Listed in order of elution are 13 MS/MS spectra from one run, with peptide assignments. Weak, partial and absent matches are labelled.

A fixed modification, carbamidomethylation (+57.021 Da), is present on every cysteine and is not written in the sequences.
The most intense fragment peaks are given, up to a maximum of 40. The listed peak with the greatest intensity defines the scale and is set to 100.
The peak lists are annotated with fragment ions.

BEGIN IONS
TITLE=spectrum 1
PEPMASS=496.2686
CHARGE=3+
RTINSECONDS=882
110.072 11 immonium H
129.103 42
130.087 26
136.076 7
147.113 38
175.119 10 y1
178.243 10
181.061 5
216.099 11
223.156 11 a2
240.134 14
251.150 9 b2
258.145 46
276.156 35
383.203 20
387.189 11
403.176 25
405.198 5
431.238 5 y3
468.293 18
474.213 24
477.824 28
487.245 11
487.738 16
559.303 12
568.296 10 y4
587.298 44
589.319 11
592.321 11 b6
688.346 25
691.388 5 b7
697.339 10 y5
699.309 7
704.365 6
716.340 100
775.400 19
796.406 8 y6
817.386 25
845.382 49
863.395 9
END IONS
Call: HIQAAAVVEHQQR - fairly confident, 90%
Elemental formula: C63H103N23O19 | Theoretical neutral mass: 1485.7801 Da | Residues whose order the peaks leave open: H1-I2, Q3-A6

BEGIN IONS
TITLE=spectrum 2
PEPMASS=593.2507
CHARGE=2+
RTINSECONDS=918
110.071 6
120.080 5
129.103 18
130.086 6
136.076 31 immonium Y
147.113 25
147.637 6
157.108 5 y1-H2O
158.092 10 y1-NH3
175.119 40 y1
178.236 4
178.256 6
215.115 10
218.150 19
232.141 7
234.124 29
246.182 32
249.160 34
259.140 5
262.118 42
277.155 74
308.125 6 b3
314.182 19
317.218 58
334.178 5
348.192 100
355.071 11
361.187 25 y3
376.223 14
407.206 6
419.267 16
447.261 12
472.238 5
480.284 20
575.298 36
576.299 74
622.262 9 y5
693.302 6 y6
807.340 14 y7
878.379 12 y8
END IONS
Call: SGYANACTGER - confident, 99%
Elemental formula: C46H72N16O19S | Theoretical neutral mass: 1184.4880 Da | Residues whose order the peaks leave open: S1-Y3, C7-T8, G9-E10

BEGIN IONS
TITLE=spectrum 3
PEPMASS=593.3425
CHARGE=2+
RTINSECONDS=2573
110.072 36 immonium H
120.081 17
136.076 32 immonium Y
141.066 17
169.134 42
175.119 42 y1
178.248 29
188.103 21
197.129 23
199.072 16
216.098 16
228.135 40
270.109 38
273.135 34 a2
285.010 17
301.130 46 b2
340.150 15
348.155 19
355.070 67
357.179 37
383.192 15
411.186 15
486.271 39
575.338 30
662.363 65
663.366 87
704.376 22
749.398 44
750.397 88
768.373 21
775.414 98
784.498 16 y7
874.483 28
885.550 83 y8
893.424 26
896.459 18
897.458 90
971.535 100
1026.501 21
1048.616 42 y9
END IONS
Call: HYTIQAIAIR - fairly confident, 85%
Elemental formula: C54H88N16O14 | Theoretical neutral mass: 1184.6666 Da | Residues whose order the peaks leave open: I4-I9

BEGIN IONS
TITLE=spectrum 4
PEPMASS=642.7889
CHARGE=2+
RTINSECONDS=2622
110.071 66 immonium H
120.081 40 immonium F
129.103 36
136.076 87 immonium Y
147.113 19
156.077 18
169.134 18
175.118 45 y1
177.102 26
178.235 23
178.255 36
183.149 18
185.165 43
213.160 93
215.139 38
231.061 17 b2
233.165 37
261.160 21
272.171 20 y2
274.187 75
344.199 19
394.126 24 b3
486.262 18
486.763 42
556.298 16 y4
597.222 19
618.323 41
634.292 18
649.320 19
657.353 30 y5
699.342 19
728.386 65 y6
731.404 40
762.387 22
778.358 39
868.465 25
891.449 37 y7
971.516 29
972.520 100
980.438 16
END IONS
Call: DDYYATFHPR - confident, 99%
Elemental formula: C59H77N15O18 | Theoretical neutral mass: 1283.5571 Da | Residues whose order the peaks leave open: F7-H8

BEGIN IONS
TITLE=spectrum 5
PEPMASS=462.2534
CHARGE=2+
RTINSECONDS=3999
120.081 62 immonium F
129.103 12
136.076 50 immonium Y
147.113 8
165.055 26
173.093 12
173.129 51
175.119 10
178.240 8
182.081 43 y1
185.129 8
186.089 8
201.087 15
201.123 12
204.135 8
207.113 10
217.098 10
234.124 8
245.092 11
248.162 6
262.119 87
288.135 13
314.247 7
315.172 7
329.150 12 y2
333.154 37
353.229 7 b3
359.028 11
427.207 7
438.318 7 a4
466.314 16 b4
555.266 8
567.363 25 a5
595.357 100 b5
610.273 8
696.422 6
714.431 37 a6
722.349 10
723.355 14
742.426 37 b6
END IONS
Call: RPVLEFY - fairly confident, 90%
Elemental formula: C45H66N10O11 | Theoretical neutral mass: 922.4913 Da | Residues whose order the peaks leave open: R1-V3

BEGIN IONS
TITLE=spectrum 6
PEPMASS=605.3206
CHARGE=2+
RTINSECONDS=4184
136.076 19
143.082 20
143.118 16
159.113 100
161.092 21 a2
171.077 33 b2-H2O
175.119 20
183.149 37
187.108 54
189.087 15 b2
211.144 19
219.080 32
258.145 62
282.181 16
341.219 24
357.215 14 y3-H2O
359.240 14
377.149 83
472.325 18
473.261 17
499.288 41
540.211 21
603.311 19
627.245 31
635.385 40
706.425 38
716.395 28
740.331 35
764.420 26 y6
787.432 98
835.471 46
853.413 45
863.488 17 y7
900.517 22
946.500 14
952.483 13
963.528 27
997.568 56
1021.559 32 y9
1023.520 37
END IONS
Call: STGTVEFLLDK - leaning, 80%

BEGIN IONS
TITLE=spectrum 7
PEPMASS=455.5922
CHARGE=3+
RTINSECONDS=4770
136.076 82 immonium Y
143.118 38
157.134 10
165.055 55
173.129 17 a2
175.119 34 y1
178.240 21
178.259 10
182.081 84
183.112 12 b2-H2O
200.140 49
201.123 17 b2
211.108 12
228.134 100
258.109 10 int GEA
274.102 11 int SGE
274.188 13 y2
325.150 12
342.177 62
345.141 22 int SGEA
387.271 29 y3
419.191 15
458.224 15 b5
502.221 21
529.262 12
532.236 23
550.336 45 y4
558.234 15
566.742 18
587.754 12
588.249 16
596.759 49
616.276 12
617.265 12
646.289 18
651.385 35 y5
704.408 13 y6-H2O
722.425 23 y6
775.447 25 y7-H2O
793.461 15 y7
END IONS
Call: ISGEALAATYLVR isolated at M+1 - confident, 99%
Elemental formula: C61H102N16O19 | Theoretical neutral mass: 1362.7507 Da | Residues whose order the peaks leave open: I1-S2, G3-A5

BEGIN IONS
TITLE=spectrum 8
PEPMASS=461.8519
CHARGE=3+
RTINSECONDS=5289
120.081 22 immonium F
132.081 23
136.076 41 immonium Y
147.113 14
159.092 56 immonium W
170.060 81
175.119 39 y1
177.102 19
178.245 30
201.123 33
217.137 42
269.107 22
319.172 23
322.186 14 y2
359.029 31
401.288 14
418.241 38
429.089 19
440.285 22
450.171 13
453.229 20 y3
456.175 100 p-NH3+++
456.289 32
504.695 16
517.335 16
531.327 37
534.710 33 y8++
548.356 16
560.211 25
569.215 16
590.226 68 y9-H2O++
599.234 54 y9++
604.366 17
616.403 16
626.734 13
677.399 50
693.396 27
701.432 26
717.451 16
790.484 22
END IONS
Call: WEVYGEEMFR + a calcium ion in place of two protons (+37.947 Da) (site open) - fairly confident, 90%

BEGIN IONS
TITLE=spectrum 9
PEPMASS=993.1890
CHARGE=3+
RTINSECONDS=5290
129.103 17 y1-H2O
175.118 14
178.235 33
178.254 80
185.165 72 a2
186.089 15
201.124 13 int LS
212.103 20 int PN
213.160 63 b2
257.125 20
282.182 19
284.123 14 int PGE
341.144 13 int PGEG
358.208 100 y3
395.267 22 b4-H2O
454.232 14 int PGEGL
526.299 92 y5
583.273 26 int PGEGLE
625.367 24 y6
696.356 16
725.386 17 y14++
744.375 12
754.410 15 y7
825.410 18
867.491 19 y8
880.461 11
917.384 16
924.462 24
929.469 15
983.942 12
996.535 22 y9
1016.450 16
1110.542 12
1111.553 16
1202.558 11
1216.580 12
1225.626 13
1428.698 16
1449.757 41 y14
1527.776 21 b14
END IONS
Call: LVLSVGYSHPVEM[Oxidation]VPGEGLEIEVPAPNK isolated at M+1 - fairly confident, 90%
Elemental formula: C134H214N32O42S | Theoretical neutral mass: 2975.5314 Da | Residues whose order the peaks leave open: L1-V2, L3-V14, P15-L19, P24-A25, P26-K28

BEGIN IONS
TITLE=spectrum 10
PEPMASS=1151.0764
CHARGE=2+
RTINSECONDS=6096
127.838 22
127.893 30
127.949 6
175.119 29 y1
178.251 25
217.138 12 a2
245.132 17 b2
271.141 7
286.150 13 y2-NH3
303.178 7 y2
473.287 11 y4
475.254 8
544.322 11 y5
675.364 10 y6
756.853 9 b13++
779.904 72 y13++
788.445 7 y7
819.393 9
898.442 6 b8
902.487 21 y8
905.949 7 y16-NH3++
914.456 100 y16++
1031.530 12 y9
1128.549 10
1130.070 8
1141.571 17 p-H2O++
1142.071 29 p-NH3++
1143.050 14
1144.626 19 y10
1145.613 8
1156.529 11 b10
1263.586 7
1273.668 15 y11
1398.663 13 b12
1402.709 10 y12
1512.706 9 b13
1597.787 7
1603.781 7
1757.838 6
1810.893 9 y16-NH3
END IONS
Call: LMVEGPDREELENIMAGLQR isolated at M+1 - confident, 99%
Elemental formula: C96H162N28O33S2 | Theoretical neutral mass: 2299.1301 Da | Residues whose order the peaks leave open: L1-M2, V3-E4, G5-D7, G17-L18

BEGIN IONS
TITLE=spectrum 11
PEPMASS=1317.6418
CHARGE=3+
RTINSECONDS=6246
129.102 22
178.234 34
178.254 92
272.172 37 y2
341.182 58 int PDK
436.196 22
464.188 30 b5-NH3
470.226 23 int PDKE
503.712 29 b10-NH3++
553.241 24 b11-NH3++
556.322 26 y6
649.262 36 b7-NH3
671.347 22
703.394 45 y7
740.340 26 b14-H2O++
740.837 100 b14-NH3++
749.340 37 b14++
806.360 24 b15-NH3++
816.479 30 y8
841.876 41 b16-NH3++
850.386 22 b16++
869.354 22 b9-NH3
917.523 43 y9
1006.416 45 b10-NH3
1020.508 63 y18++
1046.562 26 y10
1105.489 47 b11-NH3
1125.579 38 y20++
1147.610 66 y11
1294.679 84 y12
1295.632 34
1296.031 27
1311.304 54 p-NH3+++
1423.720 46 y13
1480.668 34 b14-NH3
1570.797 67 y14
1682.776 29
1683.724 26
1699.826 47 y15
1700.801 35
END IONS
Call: QTGGHGQYGHVFIDMAPLPDKEFEFTETIFGGAVPR isolated at M+2 - fairly confident, 90%
Elemental formula: C180H262N46O53S | Theoretical neutral mass: 3947.8941 Da | Residues whose order the peaks leave open: Q1-D14, M15-A16, P17-L18, P19-K21, G31-V34, P35-R36

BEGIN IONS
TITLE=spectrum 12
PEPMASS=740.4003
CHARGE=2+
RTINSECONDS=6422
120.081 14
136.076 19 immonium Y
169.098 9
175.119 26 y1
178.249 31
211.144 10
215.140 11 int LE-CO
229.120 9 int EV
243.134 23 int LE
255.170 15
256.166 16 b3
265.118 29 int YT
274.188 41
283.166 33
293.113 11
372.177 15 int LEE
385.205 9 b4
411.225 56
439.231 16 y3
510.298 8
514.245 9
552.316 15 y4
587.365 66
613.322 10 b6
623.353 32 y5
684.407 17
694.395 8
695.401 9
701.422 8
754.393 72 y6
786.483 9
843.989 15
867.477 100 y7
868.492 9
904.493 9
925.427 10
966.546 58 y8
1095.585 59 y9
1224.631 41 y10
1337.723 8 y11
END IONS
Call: AALEEVIMALYTR - confident, 99%
Elemental formula: C66H110N16O20S | Theoretical neutral mass: 1478.7803 Da | Residues whose order the peaks leave open: Y11-T12

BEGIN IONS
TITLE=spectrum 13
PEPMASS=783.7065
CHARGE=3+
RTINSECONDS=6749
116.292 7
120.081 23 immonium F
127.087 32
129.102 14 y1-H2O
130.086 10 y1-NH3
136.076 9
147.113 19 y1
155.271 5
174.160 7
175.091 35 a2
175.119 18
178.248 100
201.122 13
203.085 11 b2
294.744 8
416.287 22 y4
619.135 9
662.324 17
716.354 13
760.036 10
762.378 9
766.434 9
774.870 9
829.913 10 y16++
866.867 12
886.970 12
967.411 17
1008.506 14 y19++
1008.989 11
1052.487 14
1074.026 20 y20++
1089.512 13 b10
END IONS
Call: AMMEDIAILTGGTFLSEDLGVK with a calcium ion in place of two protons (+37.947 Da) (unlocalised) - tentative, 40%

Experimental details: The sample analysed here came from Moorella thermoacetica ATCC 39073. Sample conditions: strain: ATCC 39073. Cleavage enzyme: trypsin. Fragmentation: HCD; instrument: Orbitrap Fusion Lumos.